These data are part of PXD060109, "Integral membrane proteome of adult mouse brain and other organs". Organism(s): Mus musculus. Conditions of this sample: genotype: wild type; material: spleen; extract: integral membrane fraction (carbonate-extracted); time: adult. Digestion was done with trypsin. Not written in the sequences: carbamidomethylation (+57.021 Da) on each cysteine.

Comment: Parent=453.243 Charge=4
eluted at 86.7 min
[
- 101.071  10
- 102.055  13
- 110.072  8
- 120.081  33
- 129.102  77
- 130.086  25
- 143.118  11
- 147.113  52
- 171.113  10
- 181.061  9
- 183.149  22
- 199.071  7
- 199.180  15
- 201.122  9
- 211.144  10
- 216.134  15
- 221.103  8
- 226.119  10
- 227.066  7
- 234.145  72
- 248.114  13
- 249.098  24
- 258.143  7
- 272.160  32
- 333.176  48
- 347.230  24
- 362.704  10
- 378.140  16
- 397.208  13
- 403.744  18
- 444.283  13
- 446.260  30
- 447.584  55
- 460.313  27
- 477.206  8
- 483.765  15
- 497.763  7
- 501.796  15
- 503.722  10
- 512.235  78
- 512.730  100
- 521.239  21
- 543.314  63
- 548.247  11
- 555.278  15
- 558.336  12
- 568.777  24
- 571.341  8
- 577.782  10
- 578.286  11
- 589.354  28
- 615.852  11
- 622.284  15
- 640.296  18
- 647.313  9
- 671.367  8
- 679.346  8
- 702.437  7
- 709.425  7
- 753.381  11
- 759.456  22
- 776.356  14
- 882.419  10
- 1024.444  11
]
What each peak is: 147.113 is y1, 333.176 is y3, 446.260 is y4, 543.314 is y5, 272.160 is y5^2, 521.239 is b8^2, 577.782 is b9^2, 129.102 is y1-18, 130.086 is y1-17, 258.143 is y2-18, 248.114 is b2-18, 249.098 is b2-17, 378.140 is b3-17, 477.206 is b4-17, 1024.444 is b8-17, 512.235 is b8-18^2, 512.730 is b8-17^2, 568.777 is b9-18^2, 101.071 is a1, 143.118 is int. LG-28, 171.113 is int. LG, 183.149 is int. IP-28, 211.144 is int. IP, 397.208 is int. PLGE, 548.247 is int. FERD, 102.055 is imm(E), 110.072 is imm(H), 120.081 is imm(F), 578.286 is b9^2 isotope
First choice: QHEVFERDIIPLGEK
Confidence: 0.90
Alternatives: none
PTMs: none
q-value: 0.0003
Neutral mass: 1808.943 Da
Probably mixed in: QDLDKGLELISK, charge 3, m/z 453.59; its peaks: 234.145 is y2, 347.230 is y3, 460.313 is y4, 589.354 is y5, 702.437 is y6, 759.456 is y7